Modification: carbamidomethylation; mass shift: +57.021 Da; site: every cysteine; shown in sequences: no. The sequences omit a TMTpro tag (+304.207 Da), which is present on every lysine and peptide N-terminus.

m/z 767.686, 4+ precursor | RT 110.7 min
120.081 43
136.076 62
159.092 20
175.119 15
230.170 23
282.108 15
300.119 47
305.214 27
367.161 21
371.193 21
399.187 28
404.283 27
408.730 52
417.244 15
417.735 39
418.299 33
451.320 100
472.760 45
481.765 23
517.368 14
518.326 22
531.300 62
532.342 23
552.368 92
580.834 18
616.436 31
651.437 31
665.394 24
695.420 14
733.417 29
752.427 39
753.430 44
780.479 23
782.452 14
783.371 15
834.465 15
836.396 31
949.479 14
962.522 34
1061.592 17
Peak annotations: [(451.320, "y1"), (552.368, "y2"), (651.437, "y3"), (780.479, "y4"), (418.299, "b1"), (532.342, "b2"), (733.417, "b4"), (834.465, "b5"), (962.522, "b6"), (1061.592, "b7"), (282.108, "internal PSD-H2O"), (300.119, "internal PSD"), (399.187, "internal PSDV"), (305.214, "intact tag")]
Assignment: LNSNTQVVLLSATMPSDVLEVTK [90%]
Monoisotopic mass: 3066.7132 Da
Backbone bonds with an ion: 10 of 22
Measured neutral mass: 3066.715 Da
Order not shown by the fragments: S3-N4, V8-L19

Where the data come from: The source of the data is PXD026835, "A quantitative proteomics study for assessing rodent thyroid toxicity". The sample under study is from Rattus norvegicus. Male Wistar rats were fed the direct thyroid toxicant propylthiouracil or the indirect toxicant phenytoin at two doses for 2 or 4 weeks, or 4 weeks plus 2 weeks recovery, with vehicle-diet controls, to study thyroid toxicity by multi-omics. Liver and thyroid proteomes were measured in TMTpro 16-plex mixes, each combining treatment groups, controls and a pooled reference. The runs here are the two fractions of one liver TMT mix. Recorded for this sample: strain: Wistar (RjHan:WI), male; material: liver; fraction: 2. Protease used: trypsin. MS2 spectra: HCD, acquired on Q Exactive HF.